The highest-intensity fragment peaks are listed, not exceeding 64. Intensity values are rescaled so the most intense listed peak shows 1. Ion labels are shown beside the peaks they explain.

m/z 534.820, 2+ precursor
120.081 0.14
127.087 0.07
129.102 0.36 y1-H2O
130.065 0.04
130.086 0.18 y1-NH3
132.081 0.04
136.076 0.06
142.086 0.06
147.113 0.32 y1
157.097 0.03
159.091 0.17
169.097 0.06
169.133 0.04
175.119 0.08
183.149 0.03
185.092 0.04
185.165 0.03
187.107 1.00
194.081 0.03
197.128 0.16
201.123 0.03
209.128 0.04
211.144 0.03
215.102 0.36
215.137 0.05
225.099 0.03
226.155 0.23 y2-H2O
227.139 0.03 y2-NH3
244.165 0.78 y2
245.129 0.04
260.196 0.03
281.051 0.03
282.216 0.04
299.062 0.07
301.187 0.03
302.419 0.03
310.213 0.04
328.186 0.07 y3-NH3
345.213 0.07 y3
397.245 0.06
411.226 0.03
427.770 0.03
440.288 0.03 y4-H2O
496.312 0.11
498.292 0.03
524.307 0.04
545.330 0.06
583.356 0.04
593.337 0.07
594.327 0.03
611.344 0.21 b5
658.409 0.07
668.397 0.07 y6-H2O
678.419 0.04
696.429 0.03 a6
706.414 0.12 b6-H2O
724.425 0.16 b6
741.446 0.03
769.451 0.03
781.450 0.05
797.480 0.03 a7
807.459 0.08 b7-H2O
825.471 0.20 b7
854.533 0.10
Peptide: (ac)-QLVDLLTPK (90%)
Monoisotopic mass: 1067.6227 Da
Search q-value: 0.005
Taxon: Mus musculus
Observed mass: 1067.625 Da

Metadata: The sample comes from Mus musculus. The sample: strain: E14 embryonic stem cells; material: cells; treatment: control: 3HA tag only (empty pCAG-3HA); extract: anti-HA immunoprecipitation. Protease used: trypsin. Spectra were acquired by HCD fragmentation; the instrument was Q Exactive.